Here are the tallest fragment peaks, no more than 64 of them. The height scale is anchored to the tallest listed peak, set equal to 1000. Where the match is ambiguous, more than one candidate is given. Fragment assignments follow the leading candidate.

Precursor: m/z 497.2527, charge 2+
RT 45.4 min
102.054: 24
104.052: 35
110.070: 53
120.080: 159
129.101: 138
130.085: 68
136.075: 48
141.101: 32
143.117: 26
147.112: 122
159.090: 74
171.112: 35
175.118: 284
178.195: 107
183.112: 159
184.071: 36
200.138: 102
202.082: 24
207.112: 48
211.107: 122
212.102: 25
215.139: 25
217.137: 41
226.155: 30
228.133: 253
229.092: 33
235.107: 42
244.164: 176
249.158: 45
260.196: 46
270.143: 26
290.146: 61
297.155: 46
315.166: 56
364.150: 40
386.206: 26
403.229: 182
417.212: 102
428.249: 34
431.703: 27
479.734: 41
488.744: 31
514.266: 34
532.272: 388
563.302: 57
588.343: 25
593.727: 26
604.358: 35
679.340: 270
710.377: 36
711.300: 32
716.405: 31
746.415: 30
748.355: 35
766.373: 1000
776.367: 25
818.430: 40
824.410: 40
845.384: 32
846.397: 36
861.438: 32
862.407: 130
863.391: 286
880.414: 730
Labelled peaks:
y1 +R	175.118
y2 +D	290.146
y3 +L	403.229
y4 +E	532.272
y5 +F	679.340
y6 +S	766.373
y7 +N	880.414
b2 +IN	228.133
b3 +S	315.166
y3-NH3	386.206
y4-H2O	514.266
y6-H2O	748.355
y7-H2O	862.407
y7-NH3	863.391
y7-H2O^2	431.703
b2-NH3	211.107
b3-H2O	297.155
a2	200.138
precursor-NH3^2	488.744
internal NS-H2O	184.071
internal NS	202.082
internal SF-CO	207.112
internal SF	235.107
internal SFE	364.150
Imm-E	102.054
Imm-F	120.080
Peptide call: INSFELDR
Estimated confidence: 99%
Not ruled out: none
Formula: C43H68N12O15 | Share of listed intensity explained: 69% | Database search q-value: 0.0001 | Protein's organism: Homo sapiens | Precursor neutral mass: 992.491 Da | Order not shown by the fragments: none

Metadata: The biological material was derived from Homo sapiens. The sample: material: retinal pigment epithelium, organelle-enriched fraction; clinical group: no AMD (Minnesota Grading System stage 1). Digestion protease: trypsin. The mass spectrometer was Orbitrap Fusion Lumos.